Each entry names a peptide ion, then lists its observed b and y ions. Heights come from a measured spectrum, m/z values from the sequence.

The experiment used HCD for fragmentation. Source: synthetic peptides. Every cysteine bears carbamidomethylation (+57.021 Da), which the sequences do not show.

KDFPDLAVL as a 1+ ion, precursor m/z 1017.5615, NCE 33
244.129[24] (b2)
391.198[54] (b3)
603.277[55] (b5)
627.371[22] (y6)
716.361[43] (b6)
774.440[10] (y7)
787.398[100] (b7)
886.467[66] (b8)

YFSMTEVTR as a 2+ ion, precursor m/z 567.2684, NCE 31
175.119[3] (y1)
276.167[2] (y2)
311.139[12] (b2)
375.235[4] (y3)
398.171[6] (b3)
504.278[5] (y4)
605.325[18] (y5)
736.366[14] (y6)
823.398[100] (y7)
970.466[15] (y8)

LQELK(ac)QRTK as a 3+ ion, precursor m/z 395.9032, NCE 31
147.113[14] (y1)
242.150[23] (b2)
248.160[10] (y2)
266.664[1] (y4^2)
351.716[44] (y5^2)
371.193[12] (b3)
404.262[27] (y3)
408.259[51] (y6^2)
472.780[38] (y7^2)
532.320[100] (y4)
536.809[21] (y8^2)
702.426[76] (y5)
815.510[38] (y6)
944.552[9] (y7)

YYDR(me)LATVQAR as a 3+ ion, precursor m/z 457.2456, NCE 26
175.119[2] (y1)
237.145[1] (y4^2)
246.156[4] (y2)
287.669[1] (y5^2)
306.642[1] (b4^2)
327.134[2] (b2)
363.184[2] (b5^2)
374.215[18] (y3)
398.703[2] (b6^2)
449.227[2] (b7^2)
464.788[9] (y8^2)
473.283[11] (y4)
522.301[77] (y9^2)
574.331[20] (y5)
603.833[100] (y10^2)
612.278[2] (b4)
645.368[4] (y6)
725.362[2] (b5)
758.452[1] (y7)
796.399[6] (b6)
897.446[6] (b7)

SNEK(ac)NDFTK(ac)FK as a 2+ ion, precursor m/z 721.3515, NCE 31
147.113[18] (y1)
202.082[43] (b2)
294.181[42] (y2)
331.125[21] (b3)
464.287[37] (y3)
501.230[10] (b4)
556.293[7] (y8^2)
565.334[41] (y4)
620.814[2] (y9^2)
648.299[6] (b10^2)
712.403[38] (y5)
730.300[2] (b6)
827.430[43] (y6)
941.473[100] (y7)
1111.578[48] (y8)
1240.621[19] (y9)

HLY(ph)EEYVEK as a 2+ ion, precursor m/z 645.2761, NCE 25
147.113[67] (y1)
251.150[72] (b2)
276.155[64] (y2)
375.224[26] (y3)
494.180[11] (b3)
538.287[22] (y4)
576.747[16] (y8^2)
667.330[6] (y5)
752.265[32] (b5)
915.328[73] (b6)
1014.397[78] (b7)
1039.402[100] (y7)
1143.439[63] (b8)
1152.486[50] (y8)

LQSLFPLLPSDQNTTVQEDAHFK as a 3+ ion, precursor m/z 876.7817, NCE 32
147.113[25] (y1)
242.150[66] (b2)
294.181[14] (y2)
329.182[50] (b3)
431.240[29] (y3)
487.241[7] (y8^2)
502.277[24] (y4)
589.334[11] (b5)
617.304[15] (y5)
746.347[25] (y6)
810.368[7] (y14^2)
858.895[100] (y15^2)
874.405[46] (y7)
915.437[33] (y16^2)
973.474[24] (y8)
1020.505[28] (y18^2)
1074.521[29] (y9)
1094.039[9] (y19^2)
1175.569[22] (y10)
1289.612[17] (y11)
1417.671[9] (y12)
1532.698[8] (y13)
1716.782[64] (y15)

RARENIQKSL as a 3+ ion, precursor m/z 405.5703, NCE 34
132.102[33] (y1)
219.134[23] (y2)
257.148[4] (b4^2)
314.170[30] (b5^2)
370.712[23] (b6^2)
434.741[54] (b7^2)
498.789[100] (b8^2)
513.289[3] (b4)
542.305[8] (b9^2)
740.416[3] (b6)
868.475[3] (b7)